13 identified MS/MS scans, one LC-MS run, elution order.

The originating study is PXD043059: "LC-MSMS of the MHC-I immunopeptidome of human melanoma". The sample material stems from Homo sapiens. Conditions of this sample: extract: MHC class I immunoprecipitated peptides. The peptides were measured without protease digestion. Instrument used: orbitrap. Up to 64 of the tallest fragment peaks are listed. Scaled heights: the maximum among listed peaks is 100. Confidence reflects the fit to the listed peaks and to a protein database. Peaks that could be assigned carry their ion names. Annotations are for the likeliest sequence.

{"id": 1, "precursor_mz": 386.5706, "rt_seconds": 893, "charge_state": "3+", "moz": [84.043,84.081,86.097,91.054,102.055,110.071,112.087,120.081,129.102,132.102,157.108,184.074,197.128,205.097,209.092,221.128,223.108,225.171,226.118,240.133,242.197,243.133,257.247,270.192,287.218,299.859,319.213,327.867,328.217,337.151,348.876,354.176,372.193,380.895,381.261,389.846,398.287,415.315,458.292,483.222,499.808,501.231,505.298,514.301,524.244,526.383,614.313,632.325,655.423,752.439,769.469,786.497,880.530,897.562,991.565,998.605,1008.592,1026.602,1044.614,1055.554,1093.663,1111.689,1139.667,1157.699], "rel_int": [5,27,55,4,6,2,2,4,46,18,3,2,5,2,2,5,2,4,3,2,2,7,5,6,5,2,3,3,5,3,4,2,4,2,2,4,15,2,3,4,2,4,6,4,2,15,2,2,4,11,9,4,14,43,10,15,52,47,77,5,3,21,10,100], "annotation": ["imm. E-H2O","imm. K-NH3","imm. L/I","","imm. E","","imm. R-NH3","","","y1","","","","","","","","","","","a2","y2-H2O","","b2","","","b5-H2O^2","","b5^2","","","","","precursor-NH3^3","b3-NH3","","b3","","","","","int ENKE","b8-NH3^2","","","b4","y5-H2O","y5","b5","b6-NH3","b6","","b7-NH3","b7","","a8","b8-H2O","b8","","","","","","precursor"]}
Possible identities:
  RLKKENKEL | 99%
Intensity explained: 64%

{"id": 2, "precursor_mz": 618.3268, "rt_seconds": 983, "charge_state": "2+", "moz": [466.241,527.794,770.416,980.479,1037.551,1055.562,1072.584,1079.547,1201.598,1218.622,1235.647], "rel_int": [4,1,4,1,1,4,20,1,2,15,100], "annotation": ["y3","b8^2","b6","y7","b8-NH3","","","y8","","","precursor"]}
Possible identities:
  RVKQEEQRY | 90%
Intensity explained: 73%

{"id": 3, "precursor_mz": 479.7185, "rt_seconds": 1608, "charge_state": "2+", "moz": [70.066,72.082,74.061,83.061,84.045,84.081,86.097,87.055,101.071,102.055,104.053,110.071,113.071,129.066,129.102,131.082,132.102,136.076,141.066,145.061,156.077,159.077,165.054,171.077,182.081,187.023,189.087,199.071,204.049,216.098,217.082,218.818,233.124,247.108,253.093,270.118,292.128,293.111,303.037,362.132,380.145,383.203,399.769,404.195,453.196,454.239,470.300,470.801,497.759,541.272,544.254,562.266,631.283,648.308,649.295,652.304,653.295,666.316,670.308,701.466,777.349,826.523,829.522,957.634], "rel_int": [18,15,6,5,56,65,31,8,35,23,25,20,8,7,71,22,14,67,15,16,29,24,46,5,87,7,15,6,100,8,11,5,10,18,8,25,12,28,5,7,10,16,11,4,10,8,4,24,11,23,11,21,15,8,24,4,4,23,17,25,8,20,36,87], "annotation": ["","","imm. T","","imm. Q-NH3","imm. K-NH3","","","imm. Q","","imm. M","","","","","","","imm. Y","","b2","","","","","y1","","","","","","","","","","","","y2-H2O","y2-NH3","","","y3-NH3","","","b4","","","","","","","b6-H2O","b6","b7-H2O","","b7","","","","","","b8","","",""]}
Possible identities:
  SGMKGTSQY | 99%
Intensity explained: 35%

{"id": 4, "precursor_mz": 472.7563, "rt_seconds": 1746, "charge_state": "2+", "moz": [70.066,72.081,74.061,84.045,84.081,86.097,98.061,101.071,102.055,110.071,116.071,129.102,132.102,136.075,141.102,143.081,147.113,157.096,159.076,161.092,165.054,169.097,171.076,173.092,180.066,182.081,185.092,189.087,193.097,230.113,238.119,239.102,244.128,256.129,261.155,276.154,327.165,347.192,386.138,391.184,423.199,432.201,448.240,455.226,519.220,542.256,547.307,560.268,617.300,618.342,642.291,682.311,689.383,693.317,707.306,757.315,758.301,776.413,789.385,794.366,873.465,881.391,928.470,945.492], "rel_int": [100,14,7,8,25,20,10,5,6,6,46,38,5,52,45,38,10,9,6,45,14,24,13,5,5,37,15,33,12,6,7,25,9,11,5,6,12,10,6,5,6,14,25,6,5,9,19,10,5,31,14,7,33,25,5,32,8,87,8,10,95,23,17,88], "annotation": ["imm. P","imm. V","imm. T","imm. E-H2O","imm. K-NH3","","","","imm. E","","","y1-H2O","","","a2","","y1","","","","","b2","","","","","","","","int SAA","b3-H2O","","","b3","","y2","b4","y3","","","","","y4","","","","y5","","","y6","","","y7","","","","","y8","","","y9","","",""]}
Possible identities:
  APSAAVTAEK | 99%
Intensity explained: 46%

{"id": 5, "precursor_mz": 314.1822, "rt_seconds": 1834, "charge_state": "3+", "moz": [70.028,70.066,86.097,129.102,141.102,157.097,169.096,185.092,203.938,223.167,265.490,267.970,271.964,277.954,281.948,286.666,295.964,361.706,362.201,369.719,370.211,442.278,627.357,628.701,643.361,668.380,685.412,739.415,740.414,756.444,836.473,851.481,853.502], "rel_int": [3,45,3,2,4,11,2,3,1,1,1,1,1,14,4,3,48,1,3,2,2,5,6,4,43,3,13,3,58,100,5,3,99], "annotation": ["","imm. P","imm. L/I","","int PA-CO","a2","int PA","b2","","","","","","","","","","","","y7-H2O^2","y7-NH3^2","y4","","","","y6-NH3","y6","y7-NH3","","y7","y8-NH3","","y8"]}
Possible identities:
  SPASRGPRL | 95%
Intensity explained: 60%

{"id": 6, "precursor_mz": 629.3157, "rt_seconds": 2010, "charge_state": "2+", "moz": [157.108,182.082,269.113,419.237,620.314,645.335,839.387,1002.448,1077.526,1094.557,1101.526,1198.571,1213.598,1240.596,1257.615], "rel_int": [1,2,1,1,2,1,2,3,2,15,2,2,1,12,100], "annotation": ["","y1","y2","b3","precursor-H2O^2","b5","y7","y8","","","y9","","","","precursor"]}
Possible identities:
  RVYPERSTSY | 90%
Intensity explained: 77%

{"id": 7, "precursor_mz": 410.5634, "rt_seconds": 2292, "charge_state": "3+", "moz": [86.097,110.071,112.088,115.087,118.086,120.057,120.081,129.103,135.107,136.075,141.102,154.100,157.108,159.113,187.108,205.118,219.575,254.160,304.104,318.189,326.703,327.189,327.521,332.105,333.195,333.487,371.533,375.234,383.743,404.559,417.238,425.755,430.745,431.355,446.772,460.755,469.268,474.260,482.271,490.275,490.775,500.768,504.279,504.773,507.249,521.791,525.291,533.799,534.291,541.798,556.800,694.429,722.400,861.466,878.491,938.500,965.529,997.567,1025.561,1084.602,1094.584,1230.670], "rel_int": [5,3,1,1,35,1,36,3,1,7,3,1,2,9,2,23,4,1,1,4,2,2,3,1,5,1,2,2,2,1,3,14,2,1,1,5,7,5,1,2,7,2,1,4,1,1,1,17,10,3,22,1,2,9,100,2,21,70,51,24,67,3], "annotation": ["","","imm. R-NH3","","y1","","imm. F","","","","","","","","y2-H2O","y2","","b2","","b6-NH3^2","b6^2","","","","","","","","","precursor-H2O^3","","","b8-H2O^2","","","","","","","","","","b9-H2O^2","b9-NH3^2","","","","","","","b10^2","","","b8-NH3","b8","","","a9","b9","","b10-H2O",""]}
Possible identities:
  RPRKGGPEFSV | 99%
Intensity explained: 69%

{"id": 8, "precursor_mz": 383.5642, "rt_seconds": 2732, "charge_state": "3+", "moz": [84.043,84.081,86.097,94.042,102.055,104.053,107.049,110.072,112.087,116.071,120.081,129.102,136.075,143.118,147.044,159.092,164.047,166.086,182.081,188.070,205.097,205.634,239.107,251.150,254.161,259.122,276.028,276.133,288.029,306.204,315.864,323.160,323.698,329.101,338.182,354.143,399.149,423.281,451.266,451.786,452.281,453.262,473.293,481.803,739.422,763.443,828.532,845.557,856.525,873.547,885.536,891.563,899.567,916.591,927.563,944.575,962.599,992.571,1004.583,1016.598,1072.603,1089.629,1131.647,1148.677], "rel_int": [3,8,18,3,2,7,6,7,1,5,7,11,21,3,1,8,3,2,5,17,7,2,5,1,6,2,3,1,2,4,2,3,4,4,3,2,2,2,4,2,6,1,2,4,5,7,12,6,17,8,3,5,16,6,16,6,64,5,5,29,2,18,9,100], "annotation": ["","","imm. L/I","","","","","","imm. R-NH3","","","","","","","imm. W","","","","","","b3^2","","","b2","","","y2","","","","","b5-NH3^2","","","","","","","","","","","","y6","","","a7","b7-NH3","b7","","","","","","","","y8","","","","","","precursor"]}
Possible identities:
  RPRPRPLWA | 90%
Intensity explained: 33%

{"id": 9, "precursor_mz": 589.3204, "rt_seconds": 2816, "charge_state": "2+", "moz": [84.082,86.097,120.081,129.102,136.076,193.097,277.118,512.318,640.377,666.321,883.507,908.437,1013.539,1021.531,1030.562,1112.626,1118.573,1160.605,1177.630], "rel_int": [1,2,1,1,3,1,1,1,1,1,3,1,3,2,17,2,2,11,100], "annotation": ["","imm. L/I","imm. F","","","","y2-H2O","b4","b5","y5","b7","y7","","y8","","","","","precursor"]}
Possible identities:
  RLIEQSREF | 90%
Intensity explained: 73%

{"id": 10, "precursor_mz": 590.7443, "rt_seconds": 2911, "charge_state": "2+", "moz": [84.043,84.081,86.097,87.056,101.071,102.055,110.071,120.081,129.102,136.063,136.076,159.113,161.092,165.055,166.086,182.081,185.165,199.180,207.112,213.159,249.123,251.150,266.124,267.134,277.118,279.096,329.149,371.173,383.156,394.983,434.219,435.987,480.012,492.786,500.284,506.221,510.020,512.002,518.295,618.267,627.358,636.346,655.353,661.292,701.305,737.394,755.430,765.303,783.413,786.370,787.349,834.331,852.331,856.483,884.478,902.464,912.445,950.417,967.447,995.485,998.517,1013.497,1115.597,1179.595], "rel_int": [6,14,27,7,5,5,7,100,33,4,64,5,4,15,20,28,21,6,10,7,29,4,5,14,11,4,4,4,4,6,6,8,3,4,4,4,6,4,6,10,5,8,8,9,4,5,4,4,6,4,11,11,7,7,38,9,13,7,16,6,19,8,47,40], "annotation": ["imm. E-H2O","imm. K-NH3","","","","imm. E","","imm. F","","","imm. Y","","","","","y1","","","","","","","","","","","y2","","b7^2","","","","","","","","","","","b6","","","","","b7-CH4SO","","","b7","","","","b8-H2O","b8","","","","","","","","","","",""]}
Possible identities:
  KSDESAM[+15.9949]SFY | 90%
Intensity explained: 32%

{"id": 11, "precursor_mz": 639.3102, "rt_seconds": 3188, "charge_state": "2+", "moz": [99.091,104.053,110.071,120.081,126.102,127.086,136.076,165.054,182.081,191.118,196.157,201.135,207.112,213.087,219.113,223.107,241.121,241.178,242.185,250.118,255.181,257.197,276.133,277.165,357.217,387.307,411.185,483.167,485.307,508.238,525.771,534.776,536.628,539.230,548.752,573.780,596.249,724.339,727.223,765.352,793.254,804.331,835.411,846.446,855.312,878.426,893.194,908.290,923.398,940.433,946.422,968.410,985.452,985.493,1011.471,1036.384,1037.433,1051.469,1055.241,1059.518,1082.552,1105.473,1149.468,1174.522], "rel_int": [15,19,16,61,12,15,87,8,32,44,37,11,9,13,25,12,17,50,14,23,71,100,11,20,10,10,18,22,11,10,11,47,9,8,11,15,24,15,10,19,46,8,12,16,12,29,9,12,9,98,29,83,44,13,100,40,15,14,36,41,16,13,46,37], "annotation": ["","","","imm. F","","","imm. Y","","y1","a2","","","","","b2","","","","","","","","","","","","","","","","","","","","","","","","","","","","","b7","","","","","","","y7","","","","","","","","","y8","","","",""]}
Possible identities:
  AFIDRKDSYY | 90%
Intensity explained: 19%

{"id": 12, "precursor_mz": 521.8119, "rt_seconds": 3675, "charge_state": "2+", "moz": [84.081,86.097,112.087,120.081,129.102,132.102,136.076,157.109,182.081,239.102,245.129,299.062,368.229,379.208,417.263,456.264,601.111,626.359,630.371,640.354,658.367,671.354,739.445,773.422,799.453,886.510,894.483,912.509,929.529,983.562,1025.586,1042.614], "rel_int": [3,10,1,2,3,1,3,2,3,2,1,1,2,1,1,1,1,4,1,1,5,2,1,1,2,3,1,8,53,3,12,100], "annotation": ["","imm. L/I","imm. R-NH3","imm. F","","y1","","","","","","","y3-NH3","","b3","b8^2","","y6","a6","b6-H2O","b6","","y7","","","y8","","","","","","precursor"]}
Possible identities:
  RFLPGSPRL | 90%
Intensity explained: 57%

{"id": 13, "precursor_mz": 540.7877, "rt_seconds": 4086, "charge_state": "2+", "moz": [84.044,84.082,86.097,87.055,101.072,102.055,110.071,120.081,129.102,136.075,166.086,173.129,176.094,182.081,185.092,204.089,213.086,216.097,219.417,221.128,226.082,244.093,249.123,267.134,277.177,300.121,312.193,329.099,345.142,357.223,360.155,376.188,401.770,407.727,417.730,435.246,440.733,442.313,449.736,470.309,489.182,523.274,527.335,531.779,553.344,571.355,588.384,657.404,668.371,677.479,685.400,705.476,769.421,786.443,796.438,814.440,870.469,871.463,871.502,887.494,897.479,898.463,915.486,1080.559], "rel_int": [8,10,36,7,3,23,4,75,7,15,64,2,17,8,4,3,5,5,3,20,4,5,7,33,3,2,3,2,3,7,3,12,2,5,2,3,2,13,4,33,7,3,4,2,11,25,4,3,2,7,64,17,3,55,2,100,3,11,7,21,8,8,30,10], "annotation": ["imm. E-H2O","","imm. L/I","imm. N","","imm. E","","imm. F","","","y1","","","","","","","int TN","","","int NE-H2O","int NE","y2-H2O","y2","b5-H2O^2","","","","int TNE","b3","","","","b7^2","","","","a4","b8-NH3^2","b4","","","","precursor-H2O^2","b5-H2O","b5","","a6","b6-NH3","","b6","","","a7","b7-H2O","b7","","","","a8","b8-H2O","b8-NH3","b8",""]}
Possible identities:
  RLSITNETF | 99%
Intensity explained: 76%